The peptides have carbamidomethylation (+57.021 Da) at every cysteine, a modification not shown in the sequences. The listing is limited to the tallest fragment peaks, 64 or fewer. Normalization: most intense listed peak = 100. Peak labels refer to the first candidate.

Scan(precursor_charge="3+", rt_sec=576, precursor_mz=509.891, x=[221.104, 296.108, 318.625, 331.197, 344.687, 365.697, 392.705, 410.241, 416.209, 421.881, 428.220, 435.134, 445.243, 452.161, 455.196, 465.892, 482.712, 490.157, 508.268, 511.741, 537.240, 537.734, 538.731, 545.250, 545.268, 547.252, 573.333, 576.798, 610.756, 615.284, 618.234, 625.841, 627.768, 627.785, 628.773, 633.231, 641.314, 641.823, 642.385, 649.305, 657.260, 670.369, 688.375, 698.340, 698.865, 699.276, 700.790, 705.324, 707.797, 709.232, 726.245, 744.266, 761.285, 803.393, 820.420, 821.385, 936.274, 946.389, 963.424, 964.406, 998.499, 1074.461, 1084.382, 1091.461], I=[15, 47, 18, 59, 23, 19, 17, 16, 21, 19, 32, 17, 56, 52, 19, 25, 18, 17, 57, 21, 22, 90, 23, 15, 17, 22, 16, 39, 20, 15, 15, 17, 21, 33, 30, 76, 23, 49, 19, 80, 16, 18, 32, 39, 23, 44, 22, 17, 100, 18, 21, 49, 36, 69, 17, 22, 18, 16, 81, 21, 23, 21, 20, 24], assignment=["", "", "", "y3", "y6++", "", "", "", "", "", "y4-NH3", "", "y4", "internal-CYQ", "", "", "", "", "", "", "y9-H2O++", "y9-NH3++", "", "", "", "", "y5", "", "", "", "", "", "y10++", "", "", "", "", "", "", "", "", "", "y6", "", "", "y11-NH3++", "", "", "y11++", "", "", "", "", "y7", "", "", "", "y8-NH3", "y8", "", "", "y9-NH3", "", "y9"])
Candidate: ICYQCDDKNPSK (99%)
Monoisotopic mass: 1526.6494 Da; Cleavages seen: 9 of 11; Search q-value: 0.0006; Residues whose order the peaks leave open: P10-K12

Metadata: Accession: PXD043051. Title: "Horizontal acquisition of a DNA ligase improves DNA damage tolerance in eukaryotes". Species: Adineta vaga. Recorded for this sample: material: whole animal soluble protein extract. The peptides come from proteins digested with trypsin. The instrument was timsTOF Pro.